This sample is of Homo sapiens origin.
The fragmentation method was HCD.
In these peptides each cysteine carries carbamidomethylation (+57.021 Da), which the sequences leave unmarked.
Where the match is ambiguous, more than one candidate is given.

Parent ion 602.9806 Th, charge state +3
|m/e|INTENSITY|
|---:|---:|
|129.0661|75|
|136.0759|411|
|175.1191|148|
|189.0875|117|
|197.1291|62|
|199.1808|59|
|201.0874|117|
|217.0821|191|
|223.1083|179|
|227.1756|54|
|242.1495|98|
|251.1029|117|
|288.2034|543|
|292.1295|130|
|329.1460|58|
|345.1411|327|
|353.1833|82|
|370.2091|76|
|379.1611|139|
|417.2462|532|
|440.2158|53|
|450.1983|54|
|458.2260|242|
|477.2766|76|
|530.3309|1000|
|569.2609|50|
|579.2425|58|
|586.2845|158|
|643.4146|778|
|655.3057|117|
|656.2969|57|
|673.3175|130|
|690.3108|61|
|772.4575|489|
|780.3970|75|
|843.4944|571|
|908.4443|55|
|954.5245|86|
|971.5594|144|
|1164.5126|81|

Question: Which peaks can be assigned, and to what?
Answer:
530.33,y4
643.41,y5
843.49,y7
288.20,y2
417.25,y3
772.46,y6
136.08,immonium Y
345.14,b3
458.23,b4
217.08,b2
223.11,int. SY-CO
586.28,b5
175.12,y1
971.56,y8
379.16,int. QSY
673.32,b6
292.13,int. YQ
655.31,b6-H2O
201.09,int. AE
189.09,a2
251.10,int. SY
242.15,int. QL
954.52,y8-NH3
1164.51,b10
370.21,int. QLQ
477.28,y8-H2O^2
199.18,int. II-CO
329.15,int. QAE
227.18,int. II
450.20,int. SYQA
440.22,b4-H2O
569.26,b5-NH3

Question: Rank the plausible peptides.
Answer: SEQLQSYQAEIIELR
Match confidence: high

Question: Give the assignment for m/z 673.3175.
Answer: For m/z 673.3175, the assignment is b6: the first 6 residues (SEQLQS), charge 1+.

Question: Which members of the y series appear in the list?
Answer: y1, y2, y3, y4, y5, y6, y7 and y8.